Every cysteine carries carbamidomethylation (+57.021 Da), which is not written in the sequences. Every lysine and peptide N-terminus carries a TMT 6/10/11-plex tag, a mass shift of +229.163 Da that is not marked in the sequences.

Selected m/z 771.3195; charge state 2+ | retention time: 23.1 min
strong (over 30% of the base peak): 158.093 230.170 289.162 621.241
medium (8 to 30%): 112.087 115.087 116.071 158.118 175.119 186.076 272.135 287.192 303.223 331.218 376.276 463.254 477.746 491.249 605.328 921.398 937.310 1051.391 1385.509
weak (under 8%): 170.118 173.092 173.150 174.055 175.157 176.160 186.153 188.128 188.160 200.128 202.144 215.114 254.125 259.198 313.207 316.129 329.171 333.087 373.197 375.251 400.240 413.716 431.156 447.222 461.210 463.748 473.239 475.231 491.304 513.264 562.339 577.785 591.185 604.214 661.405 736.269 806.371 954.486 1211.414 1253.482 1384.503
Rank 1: TCPW(+31.99)DCGDGGR (confidence 90%)
Error: +0.4 ppm
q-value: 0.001
Peak annotations:
175.119,y1
289.162,y3
461.210,y5
621.241,y6
736.269,y7
1051.391,y9
1211.414,y10
331.218,b1
491.249,b2
806.371,b4
921.398,b5
1253.482,b8
158.093,y1-NH3
215.114,y2-NH3
272.135,y3-NH3
604.214,y6-NH3
937.310,y8-NH3
473.239,b2-H2O
303.223,a1
463.254,a2
316.129,int(PW(+31.99))
333.087,int(DCG)
431.156,int(PW(+31.99)D)
591.185,int(CPW(+31.99)D)
112.087,Imm-R-NH3
230.170,tag ion

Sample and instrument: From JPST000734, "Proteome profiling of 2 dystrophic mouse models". The material is from Mus musculus. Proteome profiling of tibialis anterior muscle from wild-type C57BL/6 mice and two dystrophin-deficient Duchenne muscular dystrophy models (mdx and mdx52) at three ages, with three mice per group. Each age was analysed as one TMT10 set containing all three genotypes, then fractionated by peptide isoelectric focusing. Recorded for this sample: strain: C57BL/6 background; material: tibialis anterior muscle; health: mixed: healthy and Duchenne muscular dystrophy models; time: 80 weeks of age; multiplexed genotypes: wild type, mdx, mdx52 (3 mice each); fraction: IEF fraction 23. Proteolysis: trypsin. The instrument in this experiment was Q Exactive; ions were fragmented by HCD.